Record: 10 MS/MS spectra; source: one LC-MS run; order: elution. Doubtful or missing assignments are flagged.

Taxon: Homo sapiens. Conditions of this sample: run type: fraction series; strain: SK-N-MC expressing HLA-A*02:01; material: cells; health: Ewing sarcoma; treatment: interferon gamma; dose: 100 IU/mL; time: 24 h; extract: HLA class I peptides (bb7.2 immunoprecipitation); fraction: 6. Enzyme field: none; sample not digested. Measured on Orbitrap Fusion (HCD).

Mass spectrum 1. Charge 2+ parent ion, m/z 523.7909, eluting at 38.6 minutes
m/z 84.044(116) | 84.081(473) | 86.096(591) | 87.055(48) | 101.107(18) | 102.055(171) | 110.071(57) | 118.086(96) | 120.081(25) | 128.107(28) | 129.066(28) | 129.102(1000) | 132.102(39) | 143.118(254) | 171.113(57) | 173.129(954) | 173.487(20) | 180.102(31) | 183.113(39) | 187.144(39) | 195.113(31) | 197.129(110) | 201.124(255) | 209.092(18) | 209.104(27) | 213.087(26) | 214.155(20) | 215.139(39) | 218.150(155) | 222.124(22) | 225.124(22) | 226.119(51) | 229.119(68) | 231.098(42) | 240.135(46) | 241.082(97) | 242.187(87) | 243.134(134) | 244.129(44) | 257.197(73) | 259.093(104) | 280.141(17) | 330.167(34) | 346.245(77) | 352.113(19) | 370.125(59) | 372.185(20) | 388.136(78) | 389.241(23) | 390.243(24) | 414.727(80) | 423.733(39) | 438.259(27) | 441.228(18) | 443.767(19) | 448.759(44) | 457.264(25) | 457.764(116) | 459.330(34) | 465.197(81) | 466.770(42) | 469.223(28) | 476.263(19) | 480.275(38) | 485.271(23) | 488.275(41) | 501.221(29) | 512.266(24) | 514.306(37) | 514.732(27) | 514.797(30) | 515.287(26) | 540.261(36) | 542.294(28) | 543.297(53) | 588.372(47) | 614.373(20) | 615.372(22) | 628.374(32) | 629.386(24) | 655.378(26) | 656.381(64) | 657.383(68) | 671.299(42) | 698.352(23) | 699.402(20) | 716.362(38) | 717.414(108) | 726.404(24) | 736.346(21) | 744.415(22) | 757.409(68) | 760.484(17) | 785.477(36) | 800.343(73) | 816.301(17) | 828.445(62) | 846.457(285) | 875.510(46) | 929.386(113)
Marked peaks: y2 at 218.150; y3 at 346.245; y4 at 459.330; y5 at 588.372; y6 at 717.414; y7 at 846.457; y7(2+) at 423.733; y8(2+) at 480.275; b2 at 201.124; b3 at 330.167; y6-H2O at 699.402; y7-H2O at 828.445; y7-H2O(2+) at 414.727; b2-H2O at 183.113; a2 at 173.129; internal EEE-H2O at 370.125; internal EEE at 388.136; internal LEEE at 501.221; immonium E-H2O at 84.044; immonium K-NH3 at 84.081; immonium L/I at 86.096; immonium K at 101.107; immonium E at 102.055
Putative peptide: SLEEELKKA (secure)
Molecular formula: C45H79N11O17
Explained intensity: 46%
Probable second peptide in the scan: LM[Oxidation]AHAMEEV [z=2] - y1 at 118.086; b4 at 469.223; b5 at 540.261; b6 at 671.299; b7 at 800.343; b8 at 929.386

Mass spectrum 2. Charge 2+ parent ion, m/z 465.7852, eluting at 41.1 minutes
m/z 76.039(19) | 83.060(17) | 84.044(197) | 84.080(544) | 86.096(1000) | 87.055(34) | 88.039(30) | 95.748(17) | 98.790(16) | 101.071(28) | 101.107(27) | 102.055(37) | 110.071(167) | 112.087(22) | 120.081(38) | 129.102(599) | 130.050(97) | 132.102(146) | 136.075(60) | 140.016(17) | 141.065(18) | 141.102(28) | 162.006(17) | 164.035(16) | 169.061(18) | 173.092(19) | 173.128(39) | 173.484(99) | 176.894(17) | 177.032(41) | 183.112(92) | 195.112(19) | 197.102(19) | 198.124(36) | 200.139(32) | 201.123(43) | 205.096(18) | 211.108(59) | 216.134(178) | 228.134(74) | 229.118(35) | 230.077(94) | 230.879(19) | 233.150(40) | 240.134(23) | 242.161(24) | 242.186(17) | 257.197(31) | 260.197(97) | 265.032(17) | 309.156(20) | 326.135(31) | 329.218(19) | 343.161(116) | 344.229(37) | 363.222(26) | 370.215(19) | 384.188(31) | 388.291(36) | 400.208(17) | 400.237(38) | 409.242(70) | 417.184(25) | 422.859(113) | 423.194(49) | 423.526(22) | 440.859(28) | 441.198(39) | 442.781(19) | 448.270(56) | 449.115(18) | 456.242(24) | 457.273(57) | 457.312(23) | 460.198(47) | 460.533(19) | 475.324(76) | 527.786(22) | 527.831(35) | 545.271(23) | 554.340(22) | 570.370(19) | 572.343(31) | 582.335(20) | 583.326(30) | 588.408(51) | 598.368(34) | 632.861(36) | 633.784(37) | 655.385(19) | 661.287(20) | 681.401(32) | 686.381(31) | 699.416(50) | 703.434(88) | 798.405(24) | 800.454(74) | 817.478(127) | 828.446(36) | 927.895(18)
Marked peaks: y1 at 132.102; y2 at 260.197; y3 at 388.291; y4 at 475.324; y5 at 588.408; y6 at 703.434; y7 at 817.478; y7(2+) at 409.242; b2 at 228.134; b3 at 343.161; b4 at 456.242; b7(2+) at 400.237; y2-H2O at 242.186; y4-H2O at 457.312; y7-NH3 at 800.454; b2-NH3 at 211.108; b3-NH3 at 326.135; a2 at 200.139; p-NH3(2+) at 457.273; internal ISK at 329.218; internal SKK at 344.229; immonium K-NH3 at 84.080; immonium L/I at 86.096; immonium N at 87.055; immonium D at 88.039; immonium K at 101.107
Putative peptide: LNDISKKL (secure)
Molecular formula: C41H75N11O13
Explained intensity: 46%

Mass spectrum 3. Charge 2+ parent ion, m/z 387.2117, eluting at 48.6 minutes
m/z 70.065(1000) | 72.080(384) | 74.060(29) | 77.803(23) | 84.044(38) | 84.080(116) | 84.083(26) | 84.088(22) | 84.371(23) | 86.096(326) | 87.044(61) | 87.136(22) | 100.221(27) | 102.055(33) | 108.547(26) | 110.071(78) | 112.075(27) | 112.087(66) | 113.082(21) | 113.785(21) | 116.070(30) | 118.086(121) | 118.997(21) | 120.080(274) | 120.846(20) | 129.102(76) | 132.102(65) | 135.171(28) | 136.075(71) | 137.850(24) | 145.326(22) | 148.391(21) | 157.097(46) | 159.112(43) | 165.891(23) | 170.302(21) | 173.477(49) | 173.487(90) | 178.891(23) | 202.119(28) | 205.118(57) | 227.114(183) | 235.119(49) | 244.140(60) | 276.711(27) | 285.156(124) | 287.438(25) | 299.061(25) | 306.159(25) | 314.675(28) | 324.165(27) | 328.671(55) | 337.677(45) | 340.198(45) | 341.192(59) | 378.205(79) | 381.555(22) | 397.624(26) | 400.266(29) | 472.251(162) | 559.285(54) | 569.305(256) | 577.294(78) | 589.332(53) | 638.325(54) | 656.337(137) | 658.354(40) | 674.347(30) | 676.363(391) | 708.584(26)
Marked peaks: no ion series assigned
Putative peptide: unknown

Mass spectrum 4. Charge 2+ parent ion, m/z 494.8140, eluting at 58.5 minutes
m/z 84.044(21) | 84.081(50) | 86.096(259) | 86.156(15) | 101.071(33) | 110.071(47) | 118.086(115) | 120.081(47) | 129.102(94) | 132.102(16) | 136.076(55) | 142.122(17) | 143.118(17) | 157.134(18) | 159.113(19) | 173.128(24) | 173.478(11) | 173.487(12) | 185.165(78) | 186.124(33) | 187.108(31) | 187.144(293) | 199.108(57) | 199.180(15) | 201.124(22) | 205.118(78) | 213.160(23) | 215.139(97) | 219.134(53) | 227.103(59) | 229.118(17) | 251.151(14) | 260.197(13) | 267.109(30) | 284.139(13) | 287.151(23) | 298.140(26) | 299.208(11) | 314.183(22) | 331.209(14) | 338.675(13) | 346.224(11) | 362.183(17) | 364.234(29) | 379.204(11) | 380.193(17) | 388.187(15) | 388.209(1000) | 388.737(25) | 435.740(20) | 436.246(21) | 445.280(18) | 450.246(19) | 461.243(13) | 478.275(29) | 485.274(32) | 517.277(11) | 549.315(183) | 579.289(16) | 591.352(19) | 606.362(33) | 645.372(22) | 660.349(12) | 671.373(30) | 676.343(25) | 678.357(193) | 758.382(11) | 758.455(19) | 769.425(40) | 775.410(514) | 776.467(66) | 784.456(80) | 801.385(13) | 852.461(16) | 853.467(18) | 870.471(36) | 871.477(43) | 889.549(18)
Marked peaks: no ion series assigned
Putative peptide: unassigned

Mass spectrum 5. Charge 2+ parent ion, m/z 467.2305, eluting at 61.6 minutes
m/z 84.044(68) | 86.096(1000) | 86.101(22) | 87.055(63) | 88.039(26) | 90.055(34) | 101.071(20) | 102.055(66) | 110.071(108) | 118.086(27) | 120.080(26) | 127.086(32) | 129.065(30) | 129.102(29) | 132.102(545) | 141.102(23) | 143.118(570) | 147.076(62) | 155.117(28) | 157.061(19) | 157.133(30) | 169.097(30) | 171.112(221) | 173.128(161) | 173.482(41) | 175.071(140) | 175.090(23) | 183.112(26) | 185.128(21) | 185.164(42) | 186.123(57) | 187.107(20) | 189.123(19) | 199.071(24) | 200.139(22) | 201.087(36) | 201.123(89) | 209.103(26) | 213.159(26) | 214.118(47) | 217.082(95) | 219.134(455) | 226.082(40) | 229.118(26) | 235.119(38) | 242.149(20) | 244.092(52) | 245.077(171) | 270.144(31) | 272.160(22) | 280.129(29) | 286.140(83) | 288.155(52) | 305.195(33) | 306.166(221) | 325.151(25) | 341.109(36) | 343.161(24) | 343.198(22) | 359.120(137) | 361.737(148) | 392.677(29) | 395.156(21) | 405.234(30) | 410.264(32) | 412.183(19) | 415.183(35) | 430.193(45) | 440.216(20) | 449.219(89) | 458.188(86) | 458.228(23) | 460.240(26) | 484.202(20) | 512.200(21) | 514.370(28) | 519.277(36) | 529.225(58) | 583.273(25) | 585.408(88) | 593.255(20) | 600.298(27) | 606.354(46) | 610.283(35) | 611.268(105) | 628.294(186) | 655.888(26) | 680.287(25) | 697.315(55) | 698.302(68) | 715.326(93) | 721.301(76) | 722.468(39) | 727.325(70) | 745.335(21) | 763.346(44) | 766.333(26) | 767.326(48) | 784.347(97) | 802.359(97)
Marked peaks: y1 at 132.102; y2 at 219.134; y3 at 306.166; y4 at 405.234; b2 at 229.118; b3 at 343.161; b4 at 458.188; b5 at 529.225; b6 at 628.294; b7 at 715.326; b8 at 802.359; y3-H2O at 288.155; b3-H2O at 325.151; b5-NH3 at 512.200; b6-H2O at 610.283; b6-NH3 at 611.268; b7-H2O at 697.315; b7-NH3 at 698.302; b8-H2O at 784.347; a1 at 88.039; a2 at 201.123; a4 at 430.193; a6 at 600.298; p-H2O(2+) at 458.228; internal AV-CO at 143.118; internal SS-CO at 147.076; internal SS-H2O at 157.061; internal VS-H2O at 169.097; internal AV at 171.112; internal SS at 175.071; internal VS at 187.107; internal DAV at 286.140; immonium L/I at 86.096; immonium N at 87.055
Putative peptide: DLNDAVSSL (secure)
Molecular formula: C38H64N10O17
Explained intensity: 62%

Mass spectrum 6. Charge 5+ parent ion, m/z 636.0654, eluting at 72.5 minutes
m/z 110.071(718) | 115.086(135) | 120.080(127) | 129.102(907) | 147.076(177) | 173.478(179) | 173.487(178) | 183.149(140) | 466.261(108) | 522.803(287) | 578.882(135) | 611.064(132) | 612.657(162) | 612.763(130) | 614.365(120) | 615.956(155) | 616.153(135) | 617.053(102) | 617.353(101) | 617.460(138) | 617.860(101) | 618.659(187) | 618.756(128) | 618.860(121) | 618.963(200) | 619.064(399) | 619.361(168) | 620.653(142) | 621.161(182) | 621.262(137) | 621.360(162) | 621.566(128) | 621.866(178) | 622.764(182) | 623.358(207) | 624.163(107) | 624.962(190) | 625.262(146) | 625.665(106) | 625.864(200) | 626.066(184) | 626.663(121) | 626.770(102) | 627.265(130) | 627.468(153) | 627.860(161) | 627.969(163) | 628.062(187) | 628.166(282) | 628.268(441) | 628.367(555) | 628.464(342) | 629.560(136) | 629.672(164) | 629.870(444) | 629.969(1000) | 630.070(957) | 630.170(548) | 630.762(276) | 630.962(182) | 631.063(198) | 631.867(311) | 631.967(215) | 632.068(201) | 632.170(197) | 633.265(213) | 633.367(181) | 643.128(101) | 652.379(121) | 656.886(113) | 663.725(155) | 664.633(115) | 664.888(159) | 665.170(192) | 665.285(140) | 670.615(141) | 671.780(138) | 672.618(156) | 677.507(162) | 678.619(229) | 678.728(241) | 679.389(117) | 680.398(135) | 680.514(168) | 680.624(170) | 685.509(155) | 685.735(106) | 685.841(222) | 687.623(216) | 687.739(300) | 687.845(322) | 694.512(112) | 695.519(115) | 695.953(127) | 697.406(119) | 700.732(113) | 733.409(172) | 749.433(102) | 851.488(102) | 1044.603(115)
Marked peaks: no ion series assigned
Putative peptide: no peptide assigned

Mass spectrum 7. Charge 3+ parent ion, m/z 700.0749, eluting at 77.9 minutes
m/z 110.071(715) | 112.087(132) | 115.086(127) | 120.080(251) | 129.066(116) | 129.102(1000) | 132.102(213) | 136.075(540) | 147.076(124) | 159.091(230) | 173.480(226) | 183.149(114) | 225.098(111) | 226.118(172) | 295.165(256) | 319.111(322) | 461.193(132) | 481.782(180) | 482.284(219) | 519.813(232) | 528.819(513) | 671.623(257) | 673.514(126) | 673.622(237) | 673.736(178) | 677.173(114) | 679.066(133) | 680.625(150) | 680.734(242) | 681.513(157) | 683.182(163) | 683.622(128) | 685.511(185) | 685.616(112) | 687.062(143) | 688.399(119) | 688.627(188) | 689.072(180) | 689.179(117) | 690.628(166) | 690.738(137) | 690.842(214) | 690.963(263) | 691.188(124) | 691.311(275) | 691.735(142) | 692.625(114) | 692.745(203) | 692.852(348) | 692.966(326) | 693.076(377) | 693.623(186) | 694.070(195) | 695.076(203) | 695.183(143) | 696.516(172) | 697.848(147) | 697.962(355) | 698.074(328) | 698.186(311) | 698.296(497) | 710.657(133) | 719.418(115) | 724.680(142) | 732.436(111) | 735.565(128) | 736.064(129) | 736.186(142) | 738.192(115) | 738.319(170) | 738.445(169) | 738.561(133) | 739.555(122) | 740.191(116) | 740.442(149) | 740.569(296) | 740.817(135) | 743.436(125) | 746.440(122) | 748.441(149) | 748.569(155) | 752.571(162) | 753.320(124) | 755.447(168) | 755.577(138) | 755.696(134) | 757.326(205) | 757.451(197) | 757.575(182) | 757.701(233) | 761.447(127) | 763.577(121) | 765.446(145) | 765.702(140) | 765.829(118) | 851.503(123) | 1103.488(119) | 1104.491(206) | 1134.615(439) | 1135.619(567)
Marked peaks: no ion series assigned
Putative peptide: unknown

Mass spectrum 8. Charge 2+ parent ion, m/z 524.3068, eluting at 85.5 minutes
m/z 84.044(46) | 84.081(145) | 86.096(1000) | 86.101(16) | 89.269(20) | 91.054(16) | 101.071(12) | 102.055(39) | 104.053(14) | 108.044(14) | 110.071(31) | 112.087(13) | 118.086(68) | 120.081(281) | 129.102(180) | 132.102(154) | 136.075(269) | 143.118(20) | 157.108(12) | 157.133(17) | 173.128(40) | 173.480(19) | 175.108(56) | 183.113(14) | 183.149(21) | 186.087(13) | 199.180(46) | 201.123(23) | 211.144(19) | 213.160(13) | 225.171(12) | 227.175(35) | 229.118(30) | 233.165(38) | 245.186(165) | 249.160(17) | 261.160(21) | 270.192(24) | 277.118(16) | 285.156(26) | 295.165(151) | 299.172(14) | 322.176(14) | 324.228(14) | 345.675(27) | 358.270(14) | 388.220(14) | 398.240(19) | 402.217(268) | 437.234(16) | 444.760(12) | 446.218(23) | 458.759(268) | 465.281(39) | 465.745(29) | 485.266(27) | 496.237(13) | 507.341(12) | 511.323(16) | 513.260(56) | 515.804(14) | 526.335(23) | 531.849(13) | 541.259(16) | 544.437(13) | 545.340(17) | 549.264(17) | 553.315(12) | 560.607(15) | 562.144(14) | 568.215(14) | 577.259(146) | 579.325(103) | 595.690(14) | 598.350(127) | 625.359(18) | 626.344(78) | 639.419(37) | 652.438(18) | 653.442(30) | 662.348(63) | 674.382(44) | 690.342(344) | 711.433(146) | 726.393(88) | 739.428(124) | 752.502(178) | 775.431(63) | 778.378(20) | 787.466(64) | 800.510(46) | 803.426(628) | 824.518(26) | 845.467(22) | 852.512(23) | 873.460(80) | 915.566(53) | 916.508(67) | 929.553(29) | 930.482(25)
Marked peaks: y1 at 132.102; y2 at 245.186; y3 at 358.270; b4 at 446.218; b5 at 577.259; b6 at 690.342; b6(2+) at 345.675; b7 at 803.426; b7(2+) at 402.217; b8 at 916.508; b8(2+) at 458.759; y2-H2O at 227.175; b5-CH4SO at 513.260; b6-CH4SO at 626.344; b7-CH4SO at 739.428; b8-CH4SO at 852.512; a5 at 549.264; a6 at 662.348; a7 at 775.431; immonium L/I at 86.096; immonium M at 104.053; immonium R-NH3 at 112.087
Putative peptide: RM[Oxidation]AAMILLI (probable)
Molecular formula: C46H86N12O11S2
Explained intensity: 52%
Probable second peptide in the scan: RLPPDFFGV [z=2] - y1 at 118.086; y2 at 175.108; b2 at 270.192; y3 at 322.176; b5 at 579.325; b6 at 726.393; y7 at 778.378; b7 at 873.460; b8 at 930.482

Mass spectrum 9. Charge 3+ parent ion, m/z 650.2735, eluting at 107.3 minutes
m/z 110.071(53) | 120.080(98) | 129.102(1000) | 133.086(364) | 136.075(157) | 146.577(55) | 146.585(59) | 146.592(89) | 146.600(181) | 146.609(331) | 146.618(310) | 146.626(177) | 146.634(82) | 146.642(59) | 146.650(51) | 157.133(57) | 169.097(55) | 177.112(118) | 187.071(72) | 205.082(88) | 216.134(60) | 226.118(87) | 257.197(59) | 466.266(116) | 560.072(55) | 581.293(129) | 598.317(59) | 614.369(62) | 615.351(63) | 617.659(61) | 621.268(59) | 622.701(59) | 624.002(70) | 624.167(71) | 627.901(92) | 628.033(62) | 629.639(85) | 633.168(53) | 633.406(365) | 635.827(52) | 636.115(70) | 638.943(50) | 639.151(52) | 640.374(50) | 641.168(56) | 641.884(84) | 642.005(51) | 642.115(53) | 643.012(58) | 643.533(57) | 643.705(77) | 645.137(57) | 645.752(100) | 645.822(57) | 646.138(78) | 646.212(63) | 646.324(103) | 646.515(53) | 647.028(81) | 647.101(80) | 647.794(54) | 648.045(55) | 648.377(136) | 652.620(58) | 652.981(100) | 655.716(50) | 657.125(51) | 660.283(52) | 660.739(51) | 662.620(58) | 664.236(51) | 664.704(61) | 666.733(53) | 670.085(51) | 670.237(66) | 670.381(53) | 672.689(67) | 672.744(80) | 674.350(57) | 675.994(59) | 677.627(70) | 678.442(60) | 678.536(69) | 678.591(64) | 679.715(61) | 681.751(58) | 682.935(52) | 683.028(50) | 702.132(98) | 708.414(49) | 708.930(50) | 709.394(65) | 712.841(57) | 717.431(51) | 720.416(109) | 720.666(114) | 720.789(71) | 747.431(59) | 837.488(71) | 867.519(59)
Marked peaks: no ion series assigned
Putative peptide: no confident match

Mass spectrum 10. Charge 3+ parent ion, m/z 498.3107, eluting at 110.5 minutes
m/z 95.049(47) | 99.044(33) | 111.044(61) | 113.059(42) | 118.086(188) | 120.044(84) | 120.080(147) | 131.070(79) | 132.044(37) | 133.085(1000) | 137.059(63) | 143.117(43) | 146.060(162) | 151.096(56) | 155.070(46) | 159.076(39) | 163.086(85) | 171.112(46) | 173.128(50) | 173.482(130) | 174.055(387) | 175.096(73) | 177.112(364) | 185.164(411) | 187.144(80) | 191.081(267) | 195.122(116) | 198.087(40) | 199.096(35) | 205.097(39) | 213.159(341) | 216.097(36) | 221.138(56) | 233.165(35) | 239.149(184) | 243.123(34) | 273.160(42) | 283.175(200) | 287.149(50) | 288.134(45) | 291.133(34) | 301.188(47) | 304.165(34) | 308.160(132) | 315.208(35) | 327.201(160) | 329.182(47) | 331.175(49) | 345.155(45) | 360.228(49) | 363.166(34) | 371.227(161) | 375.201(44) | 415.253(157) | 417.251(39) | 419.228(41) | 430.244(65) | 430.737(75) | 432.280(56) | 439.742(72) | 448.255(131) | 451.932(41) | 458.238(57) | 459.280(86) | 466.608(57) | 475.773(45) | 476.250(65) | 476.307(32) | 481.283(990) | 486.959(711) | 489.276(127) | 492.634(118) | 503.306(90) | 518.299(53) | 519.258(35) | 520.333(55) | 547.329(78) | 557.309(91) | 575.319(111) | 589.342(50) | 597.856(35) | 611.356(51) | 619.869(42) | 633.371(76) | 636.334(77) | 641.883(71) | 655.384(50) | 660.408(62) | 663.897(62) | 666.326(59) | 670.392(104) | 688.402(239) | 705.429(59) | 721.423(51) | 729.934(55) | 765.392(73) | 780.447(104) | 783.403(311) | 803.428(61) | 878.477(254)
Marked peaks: no ion series assigned
Putative peptide: no confident match